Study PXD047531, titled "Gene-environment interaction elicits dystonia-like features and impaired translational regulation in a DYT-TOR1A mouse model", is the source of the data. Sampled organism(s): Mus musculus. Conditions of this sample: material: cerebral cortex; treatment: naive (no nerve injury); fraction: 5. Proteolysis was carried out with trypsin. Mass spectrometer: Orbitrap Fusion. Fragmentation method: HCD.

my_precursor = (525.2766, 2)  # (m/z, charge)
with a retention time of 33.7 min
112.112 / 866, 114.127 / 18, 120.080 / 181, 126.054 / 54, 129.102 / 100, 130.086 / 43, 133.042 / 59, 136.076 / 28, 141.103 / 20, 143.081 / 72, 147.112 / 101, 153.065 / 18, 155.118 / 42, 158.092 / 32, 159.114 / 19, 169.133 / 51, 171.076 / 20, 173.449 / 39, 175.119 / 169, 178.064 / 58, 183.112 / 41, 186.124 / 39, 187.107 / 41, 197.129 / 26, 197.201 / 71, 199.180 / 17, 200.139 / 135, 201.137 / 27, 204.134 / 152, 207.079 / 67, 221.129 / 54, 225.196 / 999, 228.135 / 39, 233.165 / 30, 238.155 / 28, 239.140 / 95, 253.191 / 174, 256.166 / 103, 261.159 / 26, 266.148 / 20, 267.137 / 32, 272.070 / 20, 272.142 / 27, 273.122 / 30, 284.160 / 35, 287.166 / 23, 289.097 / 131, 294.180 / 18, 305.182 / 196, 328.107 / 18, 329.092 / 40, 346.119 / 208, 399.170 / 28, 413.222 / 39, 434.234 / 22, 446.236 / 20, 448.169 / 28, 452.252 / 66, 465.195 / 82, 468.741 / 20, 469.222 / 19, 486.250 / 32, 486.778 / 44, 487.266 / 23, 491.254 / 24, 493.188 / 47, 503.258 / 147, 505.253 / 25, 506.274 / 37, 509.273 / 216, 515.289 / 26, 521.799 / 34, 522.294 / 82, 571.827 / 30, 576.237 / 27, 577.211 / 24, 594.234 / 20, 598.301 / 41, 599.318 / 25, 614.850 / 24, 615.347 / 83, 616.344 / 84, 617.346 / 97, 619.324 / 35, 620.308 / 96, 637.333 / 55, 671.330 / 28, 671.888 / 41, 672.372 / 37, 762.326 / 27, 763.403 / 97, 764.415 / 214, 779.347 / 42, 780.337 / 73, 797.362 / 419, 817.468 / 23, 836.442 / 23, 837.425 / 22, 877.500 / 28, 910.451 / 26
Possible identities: {"(+26)-IIC(cam)QGFTGK": 0.85}
Calculated mass: 1048.5376 Da
Precursor mass error: +1.0 ppm
Share of listed intensity explained: 58%
Backbone bonds with an ion: 8 of 8
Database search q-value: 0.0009
Neutral mass: 1048.539 Da
Order not fixed by the main ion series: none
Annotated peaks: a1 112.112, Imm-F 120.080, y1-18 129.102, y1-17 130.086, Imm-C(cam) 133.042, y1 147.112, y2-18 186.124, y2-17 187.107, y2 204.134, a2 225.196, b2 253.191, C(cam)Q internal 289.097, y3 305.182, C(cam)QG internal 346.119, b3 413.222, y4-18 434.234, y4 452.252, C(cam)QGF internal 493.188, y5 509.273, b5 598.301, y6-18 619.324, y6-17 620.308, y6 637.333, y7-18 779.347, y7-17 780.337, y7 797.362, y8 910.451